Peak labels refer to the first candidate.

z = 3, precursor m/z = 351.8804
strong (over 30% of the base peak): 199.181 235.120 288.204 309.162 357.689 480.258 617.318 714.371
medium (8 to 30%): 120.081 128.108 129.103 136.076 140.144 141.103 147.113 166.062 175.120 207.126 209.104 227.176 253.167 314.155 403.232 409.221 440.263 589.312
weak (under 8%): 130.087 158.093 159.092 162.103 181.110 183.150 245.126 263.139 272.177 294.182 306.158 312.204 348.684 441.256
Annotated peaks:
175.120,y1+
409.221,y3+
480.258,y4+
617.318,y5+
309.162,y5++
714.371,y6+
357.689,y6++
227.176,b2+
440.263,b8++
158.093,y1-NH3+
245.126,y2-NH3+
348.684,y6-H2O++
199.181,a2+
181.110,int(HA-CO)
207.126,int(PH-CO)
209.104,int(HA)
235.120,int(PH)
306.158,int(PHA)
120.081,immonium F
Likeliest peptide: LLLPHAFSR (prob. 99%)
Mods: none | Molecular formula: C50H80N14O11 | Calculated mass: 1052.6131 Da | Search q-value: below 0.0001 | Protein match: Proline-rich protein PRCC (PRCC, Q92733) | Position in protein: 198-206 | Species: Homo sapiens | Observed mass: 1052.619 Da

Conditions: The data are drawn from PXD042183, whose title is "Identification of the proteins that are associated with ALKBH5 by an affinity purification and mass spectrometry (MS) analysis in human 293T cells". Organism(s): Homo sapiens. Recorded for this sample: strain: HEK293T; material: nuclear extract; genotype: overexpression of HA-tagged ALKBH5; treatment: anti-HA affinity purification (bait HA-ALKBH5); medium: DMEM with 10% fetal bovine serum; extract: anti-HA immunoprecipitate, in-gel. Proteolysis: trypsin. Run on Q Exactive, fragmented with HCD.